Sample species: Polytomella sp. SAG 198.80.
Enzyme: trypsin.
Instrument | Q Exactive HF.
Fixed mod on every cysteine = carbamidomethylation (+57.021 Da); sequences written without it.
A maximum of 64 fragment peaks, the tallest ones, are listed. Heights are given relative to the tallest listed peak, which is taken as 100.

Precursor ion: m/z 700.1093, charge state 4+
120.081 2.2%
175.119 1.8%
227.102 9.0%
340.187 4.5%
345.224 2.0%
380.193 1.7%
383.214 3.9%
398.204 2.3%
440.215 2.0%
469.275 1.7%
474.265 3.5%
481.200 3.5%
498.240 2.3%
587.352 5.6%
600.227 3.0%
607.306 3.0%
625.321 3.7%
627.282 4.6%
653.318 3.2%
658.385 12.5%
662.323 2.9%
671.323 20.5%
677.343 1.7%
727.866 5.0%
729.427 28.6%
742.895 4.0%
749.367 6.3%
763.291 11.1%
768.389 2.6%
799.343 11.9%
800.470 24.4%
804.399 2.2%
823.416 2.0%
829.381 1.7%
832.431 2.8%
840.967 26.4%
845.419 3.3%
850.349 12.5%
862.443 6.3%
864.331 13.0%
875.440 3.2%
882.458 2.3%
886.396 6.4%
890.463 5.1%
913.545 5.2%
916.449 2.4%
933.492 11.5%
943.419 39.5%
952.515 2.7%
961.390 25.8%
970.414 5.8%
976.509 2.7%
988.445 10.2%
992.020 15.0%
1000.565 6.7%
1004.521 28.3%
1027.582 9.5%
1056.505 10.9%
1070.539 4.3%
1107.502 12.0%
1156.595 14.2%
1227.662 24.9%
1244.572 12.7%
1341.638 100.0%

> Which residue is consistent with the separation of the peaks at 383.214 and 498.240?
The match is aspartate (D): gap 115.026, residue mass 115.027.

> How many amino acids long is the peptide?
26 amino acid residues.

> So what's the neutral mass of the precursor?
First m/z − 1.00728, then × 4: 2796.408 Da.

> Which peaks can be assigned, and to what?
175.12 -> y1; 383.21 -> y3; 498.24 -> y4; 627.28 -> y5; 886.40 -> y8; 943.42 -> y9; 1056.51 -> y10; 1244.57 -> y12; 1341.64 -> y13; 671.32 -> y13++; 727.87 -> y14++; 749.37 -> b6; 862.44 -> b7; 933.49 -> b8; 1004.52 -> b9; 662.32 -> y13-H2O++; 845.42 -> b7-NH3; 916.45 -> b8-NH3; 227.10 -> internal PE; 340.19 -> internal IPE; 625.32 -> internal PEIPST; 120.08 -> Imm-F

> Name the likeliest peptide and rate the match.
LKMDNFLAAIPEIPSTLGSTAEDAHR [99%]

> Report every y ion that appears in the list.
y1, y3, y4, y5, y8, y9, y10, y12, y13 and y14.